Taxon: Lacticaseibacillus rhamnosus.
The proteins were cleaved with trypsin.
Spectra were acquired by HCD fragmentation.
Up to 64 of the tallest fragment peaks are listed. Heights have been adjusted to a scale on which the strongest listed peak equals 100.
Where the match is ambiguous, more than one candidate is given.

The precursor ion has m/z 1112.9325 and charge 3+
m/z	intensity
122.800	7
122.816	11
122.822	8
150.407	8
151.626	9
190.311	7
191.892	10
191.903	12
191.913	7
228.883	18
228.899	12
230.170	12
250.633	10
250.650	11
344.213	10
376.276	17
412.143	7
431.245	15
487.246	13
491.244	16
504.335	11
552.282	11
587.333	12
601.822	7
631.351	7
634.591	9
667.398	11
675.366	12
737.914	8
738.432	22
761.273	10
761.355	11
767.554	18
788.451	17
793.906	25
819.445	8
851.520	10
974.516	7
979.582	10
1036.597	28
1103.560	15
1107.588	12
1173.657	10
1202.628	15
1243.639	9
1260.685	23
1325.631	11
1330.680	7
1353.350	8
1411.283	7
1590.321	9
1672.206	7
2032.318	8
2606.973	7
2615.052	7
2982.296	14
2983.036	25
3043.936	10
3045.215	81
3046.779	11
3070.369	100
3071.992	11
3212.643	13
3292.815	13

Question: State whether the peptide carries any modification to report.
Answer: Yes. Present: a TMT 6/10/11-plex tag on the N-terminus and a TMT 6/10/11-plex tag on K26.

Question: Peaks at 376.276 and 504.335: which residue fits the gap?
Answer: With a residue mass of 128.059, glutamine (Q) matches the gap of 128.059.

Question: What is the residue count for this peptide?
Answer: Number of residues: 26.

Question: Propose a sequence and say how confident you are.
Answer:
- [TMT6plex]-NSPFIGEEVQGQALYTISHGQIAYQK[TMT6plex] | 0.99

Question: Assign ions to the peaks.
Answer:
| m/z | ion |
|---|---|
| 230.17 | whole tag |
| 344.21 | b1 |
| 376.28 | y1 |
| 431.25 | b2 |
| 504.34 | y2 |
| 587.33 | y8(2+) |
| 667.40 | y3 |
| 675.37 | b4 |
| 737.91 | y11(2+) |
| 738.43 | y4 |
| 788.45 | b5 |
| 819.45 | y12(2+) |
| 851.52 | y5 |
| 974.52 | b7 |
| 979.58 | y6 |
| 1036.60 | y7 |
| 1103.56 | b8 |
| 1173.66 | y8 |
| 1202.63 | b9 |
| 1243.64 | b21(2+) |
| 1260.69 | y9 |
| 1330.68 | b10 |

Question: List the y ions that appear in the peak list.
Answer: y1, y2, y3, y4, y5, y6, y7, y8, y9, y11 and y12.